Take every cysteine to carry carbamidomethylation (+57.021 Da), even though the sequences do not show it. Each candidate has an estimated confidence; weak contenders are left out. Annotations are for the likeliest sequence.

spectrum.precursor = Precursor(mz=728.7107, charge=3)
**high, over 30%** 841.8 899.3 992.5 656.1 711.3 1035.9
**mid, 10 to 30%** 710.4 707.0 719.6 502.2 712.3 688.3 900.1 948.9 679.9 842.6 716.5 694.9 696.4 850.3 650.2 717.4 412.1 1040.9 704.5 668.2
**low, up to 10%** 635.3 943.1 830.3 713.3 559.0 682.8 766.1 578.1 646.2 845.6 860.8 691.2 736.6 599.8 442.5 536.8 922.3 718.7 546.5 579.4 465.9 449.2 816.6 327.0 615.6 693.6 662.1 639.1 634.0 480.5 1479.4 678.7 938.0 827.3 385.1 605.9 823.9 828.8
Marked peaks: 502.2 (b5), 559.0 (y9^2), 662.1 (y17^3), 679.9 (y11^2), 691.2 (y18^3), 696.4 (b13^2 or b7-17), 736.6 (y12^2), 841.8 (y14^2), 899.3 (y15^2), 948.9 (y16^2), 992.5 (y17^2), 1035.9 (y18^2)
Likeliest peptide: LSSVDPNLQNIPIRM[Oxidation]EEGR
Assignment confidence: confident, 99%
Elemental formula: C91H154N28O32S | Calculated monoisotopic mass: 2183.1005 Da | Intensity explained: 41% | Backbone bonds with an ion: 8 of 18 | Neutral mass: 2183.110 Da

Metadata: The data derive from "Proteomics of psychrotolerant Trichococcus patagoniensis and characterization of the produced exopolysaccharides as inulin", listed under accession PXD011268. Taxonomy: Trichococcus patagoniensis. Recorded for this sample: strain: DSM 18806T; material: cells; treatment: growth at 30 °C; extract: French press lysate, in-gel tryptic digest; fraction: gel slice a. Protease for the digest: trypsin. Run on LTQ Orbitrap, fragmented with CID. Fragment m/z values are accurate only to about 0.5.